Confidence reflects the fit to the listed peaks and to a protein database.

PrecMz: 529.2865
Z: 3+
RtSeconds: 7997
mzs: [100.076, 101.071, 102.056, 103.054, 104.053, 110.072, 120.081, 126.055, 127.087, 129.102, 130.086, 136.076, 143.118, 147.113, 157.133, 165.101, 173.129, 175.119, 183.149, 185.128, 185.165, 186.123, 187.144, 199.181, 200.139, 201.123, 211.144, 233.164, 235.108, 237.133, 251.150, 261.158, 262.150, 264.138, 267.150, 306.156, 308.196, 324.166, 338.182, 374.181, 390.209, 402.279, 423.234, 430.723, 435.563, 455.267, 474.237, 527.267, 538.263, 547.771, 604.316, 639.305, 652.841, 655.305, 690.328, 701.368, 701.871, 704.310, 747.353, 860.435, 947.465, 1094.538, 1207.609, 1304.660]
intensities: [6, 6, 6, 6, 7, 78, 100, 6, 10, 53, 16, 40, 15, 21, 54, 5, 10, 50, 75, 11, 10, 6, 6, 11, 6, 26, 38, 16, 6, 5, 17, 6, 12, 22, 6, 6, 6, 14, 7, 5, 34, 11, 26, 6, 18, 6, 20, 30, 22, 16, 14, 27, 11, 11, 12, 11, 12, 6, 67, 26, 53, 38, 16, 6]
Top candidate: ALPPLFSLGYHQSR, probability 99%
Mods: none
Chemical formula: C74H112N20O19
Share of listed intensity explained: 73%
Species: Homo sapiens
Residues whose order the peaks leave open: A1-L2
Fragment ions: 120.081 is immonium F, 110.072 is immonium H, 183.149 is internal LP-CO, 747.353 is y6, 157.133 is a2, 947.465 is y8, 175.119 is y1, 136.076 is immonium Y, 211.144 is internal LP, 1094.538 is y9, 390.209 is y3, 527.267 is y4, 860.435 is y7, 201.123 is internal SL, 264.138 is y4²⁺, 474.237 is y8²⁺, 435.563 is y11³⁺, 1207.609 is y10, 547.771 is y9²⁺, 233.164 is internal LF-CO, 604.316 is y10²⁺, 690.328 is y5, 701.871 is y12²⁺+i, 262.150 is y2, 652.841 is y11²⁺, 701.368 is y12²⁺, 185.128 is b2, 173.129 is internal SL-CO, 261.158 is internal LF, 455.267 is internal PPLF, 430.723 is y7²⁺, 308.196 is internal LPP, 235.108 is internal FS, 1304.660 is y11, 101.071 is immonium Q, 374.181 is y6²⁺

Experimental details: Taxonomy: Homo sapiens. Recorded for this sample: material: primary fibroblasts; treatment: interleukin 1-beta; extract: cytoplasmic fraction; method: Q Exactive, data-dependent, label-free. The spectra were recorded with HCD fragmentation.